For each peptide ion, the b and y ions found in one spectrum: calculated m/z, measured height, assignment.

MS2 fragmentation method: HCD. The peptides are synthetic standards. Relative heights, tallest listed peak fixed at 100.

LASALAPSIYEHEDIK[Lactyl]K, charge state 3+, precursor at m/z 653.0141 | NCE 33
147.113: 17% "y1"
185.128: 55% "b2"
272.160: 53% "b3"
343.198: 20% "b4"
347.229: 22% "y2"
421.224: 4% "y6++"
456.282: 3% "b5"
460.313: 10% "y3"
567.277: 6% "y8++"
575.340: 8% "y4"
623.819: 8% "y9++"
667.335: 15% "y10++"
704.383: 11% "y5"
715.862: 100% "y11++"
751.380: 40% "y12++"
807.922: 5% "y13++"
841.441: 24% "y6"
843.441: 4% "y14++"
886.957: 4% "y15++"
970.484: 17% "y7"
1133.547: 37% "y8"
1246.631: 10% "y9"
1333.663: 16% "y10"
1430.716: 53% "y11"
1501.753: 8% "y12"
1614.837: 2% "y13"

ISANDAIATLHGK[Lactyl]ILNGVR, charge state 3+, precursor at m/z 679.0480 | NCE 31
175.119: 35% "y1"
201.123: 64% "b2"
274.187: 3% "y2"
331.209: 6% "y3"
386.203: 6% "b4"
445.252: 17% "y4"
501.230: 6% "b5"
533.312: 25% "y9++"
554.293: 1% "b11++"
558.336: 13% "y5"
572.267: 16% "b6"
589.854: 12% "y10++"
640.378: 21% "y11++"
671.420: 18% "y6"
675.896: 100% "y12++"
732.438: 50% "y13++"
739.404: 2% "b14++"
767.957: 35% "y14++"
825.470: 40% "y15++"
852.968: 1% "b16++"
871.536: 12% "y7"
882.492: 37% "y16++"
918.010: 50% "y17++"
928.557: 69% "y8"
961.526: 70% "y18++"
1065.616: 52% "y9"
1164.601: 1% "b12"
1178.700: 21% "y10"
1279.748: 19% "y11"
1350.785: 26% "y12"
1463.869: 11% "y13"
1477.801: 1% "b14"

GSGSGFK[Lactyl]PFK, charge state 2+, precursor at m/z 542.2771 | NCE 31
145.061: 48% "b2"
147.113: 41% "y1"
202.082: 4% "b3"
289.114: 7% "b4"
294.181: 14% "y2"
346.136: 3% "b5"
369.713: 5% "y5++"
391.234: 100% "y3"
398.224: 2% "y6++"
441.740: 3% "y7++"
470.250: 1% "y8++"
493.204: 4% "b6"
591.350: 36% "y4"
693.320: 1% "b7"
738.419: 15% "y5"
790.373: 1% "b8"
795.440: 37% "y6"
882.472: 17% "y7"
937.441: 1% "b9"
939.493: 22% "y8"

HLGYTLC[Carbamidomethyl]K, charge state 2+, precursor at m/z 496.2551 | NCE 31
147.113: 39% "y1"
251.150: 100% "b2"
286.645: 1% "b5++"
307.143: 74% "y2"
343.187: 2% "b6++"
420.228: 17% "y3"
471.235: 8% "b4"
521.275: 12% "y4"
572.283: 19% "b5"
684.339: 7% "y5"
685.367: 21% "b6"
741.360: 85% "y6"
845.397: 8% "b7"
854.444: 44% "y7"

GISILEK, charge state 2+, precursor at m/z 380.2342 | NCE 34
147.113: 100% "y1"
171.113: 76% "b2"
258.145: 59% "b3"
276.155: 56% "y2"
389.239: 63% "y3"
502.324: 7% "y4"
589.356: 97% "y5"
613.356: 4% "b6"

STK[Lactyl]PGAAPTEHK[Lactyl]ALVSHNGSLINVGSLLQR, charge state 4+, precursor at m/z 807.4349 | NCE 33
175.119: 35% "y1"
189.087: 7% "b2"
303.178: 7% "y2"
389.203: 46% "b3"
416.262: 10% "y3"
529.346: 8% "y4"
616.378: 13% "y5"
673.399: 74% "y6"
743.382: 8% "b21+++"
754.421: 17% "y14++"
772.468: 31% "y7"
797.937: 8% "y15++"
848.129: 24% "y23+++"
871.808: 11% "y24+++"
886.510: 100% "y8"
914.495: 15% "y26+++"
946.846: 89% "y27+++"
999.595: 56% "y9"
1039.589: 8% "y19++"
1112.679: 25% "y10"
1199.711: 9% "y11"
1223.164: 8% "y22++"
1256.732: 35% "y12"
1271.690: 51% "y23++"
1307.209: 6% "y24++"
1370.775: 46% "y13"
1371.238: 8% "y26++"
1507.834: 9% "y14"
1594.866: 23% "y15"

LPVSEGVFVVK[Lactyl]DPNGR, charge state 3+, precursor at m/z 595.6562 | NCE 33
175.119: 33% "y1"
211.144: 9% "b2"
222.122: 4% "y4++"
232.140: 2% "y2"
310.213: 5% "b3"
346.183: 4% "y3"
379.693: 3% "y6++"
397.245: 4% "b4"
443.236: 100% "y4"
526.287: 6% "b5"
558.263: 33% "y5"
583.309: 6% "b6"
682.377: 17% "b7"
758.379: 51% "y6"
829.445: 19% "b8"
857.448: 35% "y7"
928.514: 10% "b9"
956.516: 8% "y8"
1027.582: 3% "b10"
1103.584: 5% "y9"

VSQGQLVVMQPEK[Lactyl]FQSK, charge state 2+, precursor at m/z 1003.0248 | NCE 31
147.113: 15% "y1"
187.108: 10% "b2"
234.145: 18% "y2"
315.166: 8% "b3"
362.203: 12% "y3"
372.188: 4% "b4"
500.246: 22% "b5"
509.272: 40% "y4"
597.795: 1% "y9++"
613.330: 37% "b6"
709.388: 12% "y5"
712.399: 33% "b7"
811.467: 7% "b8"
845.945: 1% "y14++"
886.456: 1% "b15++"
929.972: 2% "b16++"
935.483: 100% "y7"
942.508: 4% "b9"
1063.542: 28% "y8"
1070.566: 15% "b10"
1194.582: 47% "y9"
1293.651: 78% "y10"
1392.719: 49% "y11"
1505.803: 12% "y12"
1690.883: 11% "y14"

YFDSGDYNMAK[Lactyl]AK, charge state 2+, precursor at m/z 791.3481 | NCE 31
147.113: 41% "y1"
218.150: 52% "y2"
311.139: 71% "b2"
418.266: 59% "y3"
426.166: 56% "b3"
489.303: 50% "y4"
506.742: 2% "y8++"
513.198: 3% "b4"
570.219: 5% "b5"
620.344: 35% "y5"
682.777: 1% "b11++"
685.246: 4% "b6"
718.295: 1% "b12++"
734.387: 56% "y6"
897.450: 64% "y7"
962.353: 1% "b8"
1012.477: 28% "y8"
1069.498: 73% "y9"
1156.530: 72% "y10"
1164.430: 2% "b10"
1271.557: 100% "y11"
1418.626: 6% "y12"

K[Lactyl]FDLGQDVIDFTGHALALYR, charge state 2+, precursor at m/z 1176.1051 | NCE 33
175.119: 15% "y1"
338.182: 14% "y2"
348.192: 28% "b2"
451.266: 13% "y3"
463.219: 100% "b3"
522.303: 21% "y4"
574.814: 1% "y10++"
576.303: 10% "b4"
632.328: 2% "y11++"
633.324: 5% "b5"
635.388: 17% "y5"
688.870: 1% "y12++"
706.425: 21% "y6"
738.404: 2% "y13++"
761.383: 5% "b6"
795.917: 2% "y14++"
843.484: 14% "y7"
859.947: 1% "y15++"
876.410: 9% "b7"
888.457: 4% "y16++"
900.505: 30% "y8"
944.999: 3% "y17++"
975.478: 5% "b8"
1001.553: 29% "y9"
1076.047: 1% "y19++"
1088.562: 1% "b9"
1148.621: 56% "y10"
1203.589: 2% "b10"
1263.648: 64% "y11"
1376.732: 56% "y12"
1475.801: 24% "y13"
1508.727: 1% "b13"
1590.828: 26% "y14"
1645.786: 2% "b14"
1716.823: 2% "b15"
1718.886: 7% "y15"
1775.907: 25% "y16"
1829.907: 1% "b16"
1888.992: 5% "y17"
1900.944: 1% "b17"

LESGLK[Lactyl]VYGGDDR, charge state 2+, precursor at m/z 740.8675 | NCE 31
175.119: 32% "y1"
243.134: 22% "b2"
290.146: 19% "y2"
330.166: 4% "b3"
387.187: 5% "b4"
462.194: 2% "y4"
491.235: 2% "y8++"
500.271: 6% "b5"
510.274: 1% "b9++"
519.216: 21% "y5"
547.777: 2% "y9++"
619.804: 1% "y11++"
682.279: 37% "y6"
700.388: 2% "b6"
781.348: 31% "y7"
799.456: 1% "b7"
981.464: 20% "y8"
1019.541: 100% "b9"
1094.548: 4% "y9"
1151.569: 7% "y10"
1191.589: 1% "b11"
1238.601: 14% "y11"
1367.644: 1% "y12"

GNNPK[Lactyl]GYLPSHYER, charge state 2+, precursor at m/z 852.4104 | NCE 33
172.072: 17% "b2"
175.119: 26% "y1"
286.115: 8% "b3"
304.162: 5% "y2"
383.167: 6% "b4"
467.225: 4% "y3"
583.283: 4% "b5"
661.330: 6% "y10++"
691.316: 7% "y5"
709.857: 38% "y11++"
788.369: 99% "y6"
803.368: 4% "b7"
901.453: 34% "y7"
1064.516: 26% "y8"
1121.537: 100% "y9"
1321.654: 19% "y10"
1418.706: 25% "y11"

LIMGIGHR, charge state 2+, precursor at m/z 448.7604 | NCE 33
175.119: 16% "y1"
227.175: 19% "b2"
241.645: 1% "y4++"
270.156: 1% "y5++"
312.178: 3% "y2"
335.676: 4% "y6++"
369.199: 14% "y3"
392.218: 1% "y7++"
415.237: 1% "b4"
482.283: 7% "y4"
539.305: 45% "y5"
670.345: 100% "y6"
783.429: 9% "y7"

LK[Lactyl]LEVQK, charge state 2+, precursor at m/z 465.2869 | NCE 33
147.113: 55% "y1"
275.171: 29% "y2"
314.207: 72% "b2"
374.240: 40% "y3"
408.745: 8% "y6++"
427.292: 15% "b3"
503.282: 27% "y4"
556.334: 19% "b4"
616.366: 100% "y5"
816.483: 58% "y6"